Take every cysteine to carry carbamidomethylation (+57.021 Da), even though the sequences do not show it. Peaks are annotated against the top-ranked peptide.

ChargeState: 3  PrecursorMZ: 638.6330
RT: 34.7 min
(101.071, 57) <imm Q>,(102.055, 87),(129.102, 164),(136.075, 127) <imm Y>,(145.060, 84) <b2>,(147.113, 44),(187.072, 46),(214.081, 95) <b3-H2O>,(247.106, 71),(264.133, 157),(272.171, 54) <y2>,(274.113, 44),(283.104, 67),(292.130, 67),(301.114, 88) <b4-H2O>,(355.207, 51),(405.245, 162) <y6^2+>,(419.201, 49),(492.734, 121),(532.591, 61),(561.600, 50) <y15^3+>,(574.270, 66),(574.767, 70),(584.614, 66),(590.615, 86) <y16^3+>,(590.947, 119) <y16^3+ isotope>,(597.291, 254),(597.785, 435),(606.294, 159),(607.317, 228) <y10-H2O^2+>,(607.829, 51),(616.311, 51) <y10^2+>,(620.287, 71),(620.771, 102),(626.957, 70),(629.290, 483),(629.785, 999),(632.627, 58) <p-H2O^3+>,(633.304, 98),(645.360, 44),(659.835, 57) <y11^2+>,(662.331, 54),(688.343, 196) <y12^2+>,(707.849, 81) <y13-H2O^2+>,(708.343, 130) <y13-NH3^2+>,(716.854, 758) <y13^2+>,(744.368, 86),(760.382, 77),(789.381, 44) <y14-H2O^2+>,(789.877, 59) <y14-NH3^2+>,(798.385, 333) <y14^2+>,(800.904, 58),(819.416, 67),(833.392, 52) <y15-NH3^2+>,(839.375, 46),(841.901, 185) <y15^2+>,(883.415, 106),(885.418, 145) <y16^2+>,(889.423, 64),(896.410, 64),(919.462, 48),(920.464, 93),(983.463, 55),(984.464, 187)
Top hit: GSSSYGGSSYGDRPQRPR
Estimated probability: 99%
Modified residues: none | Intensity explained: 40% | Observed mass: 1912.877 Da | Peptide ends: one end was not made by the enzyme | Order not fixed by the main ion series: G1-S2, S9-D12, R13-R16, P17-R18

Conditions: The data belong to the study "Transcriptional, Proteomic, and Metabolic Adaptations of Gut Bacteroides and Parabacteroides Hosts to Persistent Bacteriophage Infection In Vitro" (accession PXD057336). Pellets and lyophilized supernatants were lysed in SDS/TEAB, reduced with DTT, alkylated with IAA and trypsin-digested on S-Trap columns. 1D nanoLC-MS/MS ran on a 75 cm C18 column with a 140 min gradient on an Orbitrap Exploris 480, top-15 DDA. Enzyme: trypsin. Measured on Orbitrap Exploris 480 (HCD).